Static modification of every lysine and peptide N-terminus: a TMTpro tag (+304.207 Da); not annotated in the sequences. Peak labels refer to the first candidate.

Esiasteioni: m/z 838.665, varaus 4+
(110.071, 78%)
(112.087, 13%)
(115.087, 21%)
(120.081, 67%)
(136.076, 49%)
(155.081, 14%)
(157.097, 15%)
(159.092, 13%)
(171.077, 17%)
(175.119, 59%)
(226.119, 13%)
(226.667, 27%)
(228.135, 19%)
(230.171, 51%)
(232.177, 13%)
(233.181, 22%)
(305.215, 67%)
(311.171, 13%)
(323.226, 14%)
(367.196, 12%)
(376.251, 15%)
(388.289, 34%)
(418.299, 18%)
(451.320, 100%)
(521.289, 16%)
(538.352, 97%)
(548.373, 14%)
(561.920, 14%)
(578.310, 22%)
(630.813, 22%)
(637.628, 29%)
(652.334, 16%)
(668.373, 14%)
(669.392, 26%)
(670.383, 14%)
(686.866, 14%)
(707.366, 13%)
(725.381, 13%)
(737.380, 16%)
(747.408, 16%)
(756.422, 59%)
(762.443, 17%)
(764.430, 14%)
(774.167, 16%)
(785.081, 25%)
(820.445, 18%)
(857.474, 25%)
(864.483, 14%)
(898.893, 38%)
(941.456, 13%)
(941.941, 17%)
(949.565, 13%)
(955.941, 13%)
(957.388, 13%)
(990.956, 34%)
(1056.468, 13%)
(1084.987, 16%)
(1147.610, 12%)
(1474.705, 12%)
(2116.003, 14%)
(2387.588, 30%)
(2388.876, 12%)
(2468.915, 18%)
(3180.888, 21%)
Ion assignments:
451.32,y1 +K
538.35,y2 +S
669.39,y3 +M
756.42,y4 +S
857.47,y5 +T
521.29,b2 +SE
578.31,b3 +G
725.38,b4 +F
941.46,b6 +DT
630.81,b8^2 +YR
898.89,b12^2
990.96,b14^2 +LA
1056.47,b15^2 +M
1084.99,b16^2 +G
707.37,b4-H2O
112.09,imm. R-NH3
120.08,imm. F
136.08,imm. Y
305.22,tag ion
Peptide matches:
1. SEGFDTYRC[+47.9847]DRNLAMGVNLTSMSK: 0.85
Mods: trioxidation on C9 | Calculated monoisotopic mass: 3350.6190 Da | Bond coverage: 14 of 23 | Measured neutral mass: 3350.631 Da | Order taken from the database: S1-E2, D5-T6, Y7-R8, C9-N12, L13-A14, V17-L19

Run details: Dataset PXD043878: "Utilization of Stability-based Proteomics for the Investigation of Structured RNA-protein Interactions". Source organism: Homo sapiens. The sample: strain: LNCaP; material: nuclear lysate. The digesting enzyme was trypsin. Instrument: Orbitrap Exploris 480, HCD.